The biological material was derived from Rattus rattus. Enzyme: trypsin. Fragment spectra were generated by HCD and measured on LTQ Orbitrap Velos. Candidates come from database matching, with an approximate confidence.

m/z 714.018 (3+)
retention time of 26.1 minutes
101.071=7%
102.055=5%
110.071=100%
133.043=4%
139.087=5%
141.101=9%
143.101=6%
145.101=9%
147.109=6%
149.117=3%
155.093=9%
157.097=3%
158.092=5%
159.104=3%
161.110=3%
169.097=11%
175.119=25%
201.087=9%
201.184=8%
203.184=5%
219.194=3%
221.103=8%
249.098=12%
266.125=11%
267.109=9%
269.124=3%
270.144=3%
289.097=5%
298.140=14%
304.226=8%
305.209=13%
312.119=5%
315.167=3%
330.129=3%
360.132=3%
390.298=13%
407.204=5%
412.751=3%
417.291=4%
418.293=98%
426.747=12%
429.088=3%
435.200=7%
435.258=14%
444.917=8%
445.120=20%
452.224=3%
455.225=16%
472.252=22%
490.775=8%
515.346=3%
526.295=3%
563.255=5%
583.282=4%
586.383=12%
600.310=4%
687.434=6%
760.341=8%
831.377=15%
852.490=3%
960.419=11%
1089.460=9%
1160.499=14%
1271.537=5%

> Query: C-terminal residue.
Arginine, written R.

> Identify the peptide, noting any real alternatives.
[+304.2054]-LPAEHQAEEAC[+57.0215]QPAER
Confidence: almost certain

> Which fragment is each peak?
immonium Q (101.07), immonium E (102.06), immonium H (110.07), immonium C(cam) (133.04), int PA-CO (141.10), y1-NH3 (158.09), int PA (169.10), y1 (175.12), int AE (201.09), int EH-H2O (249.10), int HQ (266.13), int EH (267.11), int C[+57.0215]Q (289.10), int PAE (298.14), intact tag (305.21), int AEE-H2O (312.12), int AEE (330.13), int AC[+57.0215]Q (360.13), a1 (390.30), b1 (418.29), b5^2 (426.75), int PAEH (435.20), y4-NH3 (455.23), y4 (472.25), b6^2 (490.78), b2 (515.35), b7^2 (526.30), int PAEHQ (563.26), y5-NH3 (583.28), b3 (586.38), y5 (600.31), y6 (760.34), y7 (831.38), b5 (852.49), y8 (960.42), y9 (1089.46), y10 (1160.50), y11-NH3 (1271.54)

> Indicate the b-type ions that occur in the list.
b1, b2, b3, b5, b6 and b7.

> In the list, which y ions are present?
y1, y4, y5, y6, y7, y8, y9 and y10.

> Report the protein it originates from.
Lipopolysaccharide-responsive and beige-like anchor protein (Lrba, A0A0G2JYR4, Rattus norvegicus), residues 1136 to 1151.